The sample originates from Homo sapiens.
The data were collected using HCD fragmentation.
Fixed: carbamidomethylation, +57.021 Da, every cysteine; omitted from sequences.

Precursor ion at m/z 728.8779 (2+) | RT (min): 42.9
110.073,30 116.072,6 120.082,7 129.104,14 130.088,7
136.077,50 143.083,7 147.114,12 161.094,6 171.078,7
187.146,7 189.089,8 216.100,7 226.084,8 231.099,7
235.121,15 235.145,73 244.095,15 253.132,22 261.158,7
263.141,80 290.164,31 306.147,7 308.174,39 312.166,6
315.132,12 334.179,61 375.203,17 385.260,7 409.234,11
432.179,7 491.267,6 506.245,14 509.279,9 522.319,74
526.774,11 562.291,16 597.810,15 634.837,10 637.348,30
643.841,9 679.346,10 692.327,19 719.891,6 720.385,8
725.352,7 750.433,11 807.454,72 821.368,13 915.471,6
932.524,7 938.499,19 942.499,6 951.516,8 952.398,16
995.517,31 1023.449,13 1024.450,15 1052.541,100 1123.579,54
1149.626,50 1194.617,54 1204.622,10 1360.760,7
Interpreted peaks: 253.132 y2; 409.234 y3; 522.319 y4; 637.348 y5; 750.433 y6; 807.454 y7; 938.499 y8; 995.517 y9; 1052.541 y10; 526.774 y10(2+); 1123.579 y11; 562.291 y11(2+); 1194.617 y12; 597.810 y12(2+); 679.346 y13(2+); 263.141 b2; 334.179 b3; 1204.622 b12; 235.121 y2-H2O; 235.145 a2; 143.083 int(AA); 306.147 int(YAA); 110.073 imm H; 136.077 imm Y
Top hit: VYAAGGMGLDLRPH (0.99)
Monoisotopic mass: 1455.7293 Da
Precursor mass error: +8.2 ppm
Intensity explained: 65%
Backbone bonds with an ion: 12 of 13
Source protein: Kelch domain-containing protein 8A (KLHDC8A, Q8IYD2)
Residues the ladder does not order: P13-H14